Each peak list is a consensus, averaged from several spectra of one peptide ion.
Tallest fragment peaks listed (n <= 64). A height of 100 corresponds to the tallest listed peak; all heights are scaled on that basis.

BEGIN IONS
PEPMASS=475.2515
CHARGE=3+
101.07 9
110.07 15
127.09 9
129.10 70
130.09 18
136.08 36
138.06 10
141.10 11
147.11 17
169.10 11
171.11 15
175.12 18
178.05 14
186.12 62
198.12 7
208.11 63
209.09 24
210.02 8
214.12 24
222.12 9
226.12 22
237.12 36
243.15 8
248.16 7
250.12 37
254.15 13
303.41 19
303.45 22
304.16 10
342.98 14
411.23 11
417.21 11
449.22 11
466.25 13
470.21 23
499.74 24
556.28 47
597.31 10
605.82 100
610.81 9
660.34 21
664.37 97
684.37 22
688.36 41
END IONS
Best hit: NVVLTHNGREER, very high
PTMs: none; Molecular formula: C58H98N22O20; Calculated mass: 1422.7328 Da; Share of listed intensity explained: 39%; Cleavages seen: 7 of 11; Protein: Putative polysaccharide export protein Wza (wza, P0A930); Location: 212-223; Species: Escherichia coli; Residues whose order the peaks leave open: N1-V2, N7-E10
Annotated peaks: immonium H at 110.07 | y1 at 175.12 | a2 at 186.12 | b2 at 214.12 | y2 at 304.16 | y7 2+ at 449.22 | y8 2+ at 499.74 | y9 2+ at 556.28 | y10-NH3 2+ at 597.31 | y10 2+ at 605.82 | b6 at 664.37

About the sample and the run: The sample material stems from Escherichia coli. Which fragmentation method? HCD.